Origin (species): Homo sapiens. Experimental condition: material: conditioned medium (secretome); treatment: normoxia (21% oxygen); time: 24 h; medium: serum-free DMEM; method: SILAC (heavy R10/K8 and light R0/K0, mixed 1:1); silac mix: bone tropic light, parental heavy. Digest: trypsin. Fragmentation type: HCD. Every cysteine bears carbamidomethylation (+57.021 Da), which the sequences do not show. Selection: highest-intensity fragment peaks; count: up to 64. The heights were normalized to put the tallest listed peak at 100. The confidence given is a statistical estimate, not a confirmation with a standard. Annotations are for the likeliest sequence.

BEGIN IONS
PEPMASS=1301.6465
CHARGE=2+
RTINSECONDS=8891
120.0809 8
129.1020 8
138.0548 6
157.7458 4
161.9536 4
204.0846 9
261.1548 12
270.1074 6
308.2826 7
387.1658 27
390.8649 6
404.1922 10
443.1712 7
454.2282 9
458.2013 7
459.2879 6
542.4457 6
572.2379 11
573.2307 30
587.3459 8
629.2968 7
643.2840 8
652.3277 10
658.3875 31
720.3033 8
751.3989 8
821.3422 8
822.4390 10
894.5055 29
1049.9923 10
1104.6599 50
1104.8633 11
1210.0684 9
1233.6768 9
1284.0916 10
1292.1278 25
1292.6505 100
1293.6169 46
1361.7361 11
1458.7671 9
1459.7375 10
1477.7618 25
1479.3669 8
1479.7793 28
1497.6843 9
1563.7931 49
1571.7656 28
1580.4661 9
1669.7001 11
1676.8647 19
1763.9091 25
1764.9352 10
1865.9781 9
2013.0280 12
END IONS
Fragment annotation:
- 459.2879: y4
- 587.3459: y5
- 658.3875: y6
- 894.5055: y8
- 1233.6768: y11
- 1361.7361: y12
- 1563.7931: y14
- 1676.8647: y15
- 1763.9091: y16
- 404.1922: b3
- 129.1020: y1-H2O
- 1458.7671: y13-H2O
- 1459.7375: y13-NH3
- 387.1658: b3-NH3
- 458.2013: b4-NH3
- 572.2379: b5-H2O
- 573.2307: b5-NH3
- 821.3422: b7-NH3
- 1292.1278: precursor-H2O++
- 120.0809: imm. F
Interpretation: QFQADFTSLSDQEPLHVAQALQK selected as M+1
Estimated confidence: 90%
Chemical formula: C115H177N31O38
Calculated mass: 2600.2871 Da
Bond coverage: 10 of 22
Observed mass: 2601.278 Da (M+1 peak)
Residues whose order the peaks leave open: Q1-Q3, A4-T7, S10-D11, E13-L15, H16-V17, A20-K23